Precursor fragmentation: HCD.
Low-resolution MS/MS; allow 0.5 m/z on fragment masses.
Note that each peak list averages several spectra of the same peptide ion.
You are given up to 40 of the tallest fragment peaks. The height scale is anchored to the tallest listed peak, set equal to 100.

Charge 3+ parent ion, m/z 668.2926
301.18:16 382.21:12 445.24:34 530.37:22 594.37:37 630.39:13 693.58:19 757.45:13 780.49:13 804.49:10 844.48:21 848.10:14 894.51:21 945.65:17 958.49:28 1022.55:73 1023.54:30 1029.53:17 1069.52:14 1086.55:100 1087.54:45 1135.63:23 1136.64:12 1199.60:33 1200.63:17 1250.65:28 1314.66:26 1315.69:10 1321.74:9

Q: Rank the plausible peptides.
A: IMDGSNADIGANSYHM[+15.9949]YK, 99%

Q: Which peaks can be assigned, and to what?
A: 594.37 y4 | 757.45 y5 | 844.48 y6 | 958.49 y7 | 1029.53 y8 | 1086.55 y9 | 1199.60 y10 | 1314.66 y11 | 693.58 y12++ | 945.65 y17++ | 804.49 b8 | 1069.52 y9-NH3 | 1087.54 y9 isotope | 1200.63 y10 isotope | 1315.69 y11 isotope